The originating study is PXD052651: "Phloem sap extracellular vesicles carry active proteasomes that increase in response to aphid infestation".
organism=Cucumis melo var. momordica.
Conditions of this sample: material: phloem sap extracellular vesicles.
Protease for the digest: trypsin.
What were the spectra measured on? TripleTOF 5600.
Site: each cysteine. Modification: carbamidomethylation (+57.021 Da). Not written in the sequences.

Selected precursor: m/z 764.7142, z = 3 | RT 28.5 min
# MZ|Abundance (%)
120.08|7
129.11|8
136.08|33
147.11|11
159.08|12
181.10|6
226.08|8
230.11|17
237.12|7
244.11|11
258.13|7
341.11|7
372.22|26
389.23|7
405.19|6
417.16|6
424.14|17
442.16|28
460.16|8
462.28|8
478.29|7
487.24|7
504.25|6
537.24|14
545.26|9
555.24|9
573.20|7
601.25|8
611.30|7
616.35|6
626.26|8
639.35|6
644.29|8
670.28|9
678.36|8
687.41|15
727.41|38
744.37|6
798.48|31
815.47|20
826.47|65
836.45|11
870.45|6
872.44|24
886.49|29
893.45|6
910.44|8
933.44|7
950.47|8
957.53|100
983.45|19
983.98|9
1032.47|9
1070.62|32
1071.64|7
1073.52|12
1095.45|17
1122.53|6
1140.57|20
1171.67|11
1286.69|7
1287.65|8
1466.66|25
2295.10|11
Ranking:
1. GRLELSAVPSSYCSGQLDPQK 90%
Intensity explained: 33%; Bonds covered: 8 of 20; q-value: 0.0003; Order not shown by the fragments: G1-L3, E4-A7, P9-Y12, S14-L17, P19-Q20
What each peak is: 147.11 (y(1)); 372.22 (y(3)); 487.24 (y(4)); 872.44 (y(8)); 1032.47 (y(9)); 1466.66 (y(13)); 983.45 (y(18)++); 727.41 (b(7)); 826.47 (b(8)); 1073.52 (b(20)++); 639.35 (b(6)-NH3); 798.48 (a(8)); 136.08 (Imm-Y)